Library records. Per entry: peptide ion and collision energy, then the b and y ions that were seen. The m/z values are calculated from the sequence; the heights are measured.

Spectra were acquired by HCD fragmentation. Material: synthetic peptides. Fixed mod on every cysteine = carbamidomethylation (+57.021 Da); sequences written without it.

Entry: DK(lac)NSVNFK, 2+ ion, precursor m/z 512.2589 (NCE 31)
147.113	22	y1
294.181	26	y2
316.150	42	b2
408.224	35	y3
430.193	13	b3
454.745	10	y7++
507.293	15	y4
517.225	6	b4
594.325	36	y5
616.294	1	b5
708.367	100	y6
730.337	1	b6
877.405	2	b7
908.484	1	y7

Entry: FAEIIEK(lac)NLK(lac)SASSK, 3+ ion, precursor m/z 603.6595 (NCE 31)
147.113	30	y1
161.092	1	y3++
219.113	71	b2
234.145	25	y2
240.127	3	y5++
321.177	29	y3
340.185	8	y6++
348.155	67	b3
392.214	23	y4
396.727	7	y7++
452.245	1	b7++
453.748	3	y8++
461.239	45	b4
479.246	86	y5
509.266	5	b8++
553.806	5	y9++
574.324	22	b5
618.328	4	y10++
674.870	2	y11++
679.362	100	y6
703.366	15	b6
792.446	32	y7
795.933	1	y13++
903.482	4	b7
906.489	40	y8
1017.525	2	b8
1106.605	11	y9
1130.609	7	b9
1235.648	3	y10
1348.732	1	y11

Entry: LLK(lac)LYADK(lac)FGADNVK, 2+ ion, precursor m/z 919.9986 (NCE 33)
147.113	8	y1
227.175	13	b2
246.181	3	y2
360.224	19	y3
427.292	100	b3
475.251	16	y4
540.376	9	b4
546.288	9	y5
603.310	36	y6
703.439	3	b5
750.378	34	y7
806.914	4	y13++
950.494	28	y8
1065.521	29	y9
1136.558	41	y10
1299.622	58	y11
1412.706	37	y12
1612.822	10	y13

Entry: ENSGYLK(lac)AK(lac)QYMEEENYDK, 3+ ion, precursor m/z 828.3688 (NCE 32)
147.113	55	y1
244.093	43	b2
262.140	71	y2
331.125	5	b3
388.146	13	b4
425.203	94	y3
539.246	60	y4
551.210	38	b5
568.285	9	b9++
668.289	26	y5
797.331	35	y6
810.348	33	y12++
864.410	33	b7
910.406	15	y13++
926.374	52	y7
935.447	7	b8
1057.414	100	y8
1135.563	6	b9
1220.478	91	y9
1348.536	29	y10
1548.652	5	y11

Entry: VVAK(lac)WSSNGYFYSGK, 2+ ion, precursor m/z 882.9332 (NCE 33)
147.113	34	y1
199.144	80	b2
204.134	26	y2
270.181	21	b3
291.166	64	y3
454.230	53	y4
470.297	25	b4
601.298	48	y5
764.361	8	y6
821.383	23	y7
935.426	16	y8
1022.458	38	y9
1109.490	82	y10
1295.569	100	y11
1495.685	8	y12
1566.722	15	y13

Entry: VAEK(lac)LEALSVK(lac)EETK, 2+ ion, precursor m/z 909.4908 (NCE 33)
147.113	7	y1
171.113	22	b2
248.160	12	y2
300.155	13	b3
377.203	10	y3
500.271	34	b4
506.246	27	y4
613.356	10	b5
706.362	51	y5
742.398	7	b6
805.430	23	y6
813.435	8	b7
892.462	83	y7
926.519	3	b8
1005.546	54	y8
1076.583	70	y9
1205.626	100	y10
1318.710	72	y11
1518.826	11	y12
1647.869	3	y13
1718.906	1	y14

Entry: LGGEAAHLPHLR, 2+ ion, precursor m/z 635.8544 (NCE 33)
171.113	22	b2
175.119	100	y1
228.134	14	b3
288.203	48	y2
357.177	11	b4
428.214	34	b5
499.251	6	b6

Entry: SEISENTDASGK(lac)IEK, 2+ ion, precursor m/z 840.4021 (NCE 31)
147.113	9	y1
217.082	100	b2
276.155	12	y2
330.166	27	b3
389.239	10	y3
417.198	9	b4
460.240	3	y8++
546.241	2	b5
589.356	6	y4
632.307	1	y11++
646.377	8	y5
660.284	12	b6
733.409	10	y6
761.331	1	b7
804.446	8	y7
919.473	6	y8
1020.521	7	y9
1091.449	3	b11
1134.564	2	y10
1291.565	1	b12
1350.638	6	y12

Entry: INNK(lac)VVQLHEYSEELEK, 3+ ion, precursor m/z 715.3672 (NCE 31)
147.113	100	y1
228.134	41	b2
276.155	16	y2
324.166	1	y5++
342.177	4	b3
389.239	16	y3
449.214	9	y7++
491.290	3	b8++
518.282	11	y4
542.293	5	b4
582.264	10	y9++
624.341	1	b10++
638.806	4	y10++
647.325	5	y5
702.836	23	y11++
734.357	12	y6
749.388	1	b12++
752.370	42	y12++
801.904	25	y13++
868.489	7	b7
897.420	25	y7
901.962	19	y14++
958.984	45	y15++
999.494	6	b16++
1016.005	21	y16++
1026.463	30	y8
1163.521	30	y9
1276.606	27	y10
1404.664	18	y11
1410.738	1	b11
1503.733	11	y12

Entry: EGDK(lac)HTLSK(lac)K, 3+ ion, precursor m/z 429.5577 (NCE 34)
147.113	42	y1
187.071	3	b2
347.229	51	y2
393.229	20	y6++
434.261	100	y3
493.287	16	y7++
547.345	42	y4
550.801	10	y8++
579.312	12	y9++
648.393	48	y5
785.452	15	y6

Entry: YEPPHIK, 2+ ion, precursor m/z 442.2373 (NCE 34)
147.113	25	y1
247.658	1	y4++
260.197	8	y2
293.113	18	b2
296.184	24	y5++
390.166	5	b3
397.256	32	y3
494.309	42	y4
591.361	100	y5
720.404	7	y6
737.362	4	b6

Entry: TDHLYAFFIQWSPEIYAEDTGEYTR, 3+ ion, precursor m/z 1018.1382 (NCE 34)
175.119	100	y1
217.082	6	b2
467.225	47	b4
630.288	28	b5
701.325	31	b6
848.394	17	b7
1176.545	17	y19++

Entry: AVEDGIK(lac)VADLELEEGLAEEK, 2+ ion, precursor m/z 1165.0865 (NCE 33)
147.113	24	y1
171.113	33	b2
276.155	24	y2
300.155	17	b3
415.182	21	b4
472.204	30	b5
476.235	58	y4
585.288	26	b6
589.319	19	y5
646.341	87	y6
775.383	41	y7
785.404	30	b7
904.426	33	y8
1017.510	31	y9
1146.552	29	y10
1259.637	31	y11
1374.663	40	y12
1445.701	100	y13
1544.769	52	y14
1744.885	24	y15

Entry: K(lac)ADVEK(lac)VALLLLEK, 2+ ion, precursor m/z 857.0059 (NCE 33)
147.113	29	y1
272.160	66	b2
276.155	18	y2
387.187	100	b3
389.239	23	y3
486.256	34	b4
493.264	4	b8++
502.324	26	y4
549.806	3	b9++
615.298	9	b5
615.408	20	y5
728.492	12	y6
799.529	32	y7
815.415	10	b6
898.597	28	y8
914.483	5	b7
985.520	7	b8
1098.604	4	b9
1098.713	19	y9
1227.756	27	y10
1326.824	12	y11
1441.851	24	y12
1512.888	9	y13